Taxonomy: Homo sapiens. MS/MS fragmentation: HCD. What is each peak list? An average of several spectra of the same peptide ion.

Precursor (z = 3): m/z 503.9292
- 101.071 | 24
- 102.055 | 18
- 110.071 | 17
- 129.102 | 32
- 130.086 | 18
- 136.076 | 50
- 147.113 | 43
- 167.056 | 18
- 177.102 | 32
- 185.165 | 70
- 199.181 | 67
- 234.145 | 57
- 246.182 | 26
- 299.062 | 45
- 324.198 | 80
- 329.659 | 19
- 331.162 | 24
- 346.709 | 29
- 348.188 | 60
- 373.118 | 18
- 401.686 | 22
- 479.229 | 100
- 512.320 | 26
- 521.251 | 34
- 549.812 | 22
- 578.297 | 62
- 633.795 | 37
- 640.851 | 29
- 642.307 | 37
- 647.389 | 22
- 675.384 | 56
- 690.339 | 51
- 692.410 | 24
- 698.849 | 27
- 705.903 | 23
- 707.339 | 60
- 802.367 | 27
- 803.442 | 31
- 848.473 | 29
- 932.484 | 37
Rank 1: LIREYQEVMNSK
Est. probability: 0.99
Elemental formula: C65H108N18O21S
Calculated mass: 1508.7657 Da
Explained intensity: 59%
Bond coverage: 10 of 11
Labelled peaks:
147.113,y1
234.145,y2
348.188,y3
479.229,y4
578.297,y5
707.339,y6
642.307,y10^2
698.849,y11^2
512.320,b4
675.384,b5
803.442,b6
932.484,b7
129.102,y1-H2O
130.086,y1-NH3
331.162,y3-NH3
633.795,y10-NH3^2
199.181,a2
647.389,a5
101.071,Q immonium
102.055,E immonium
136.076,Y immonium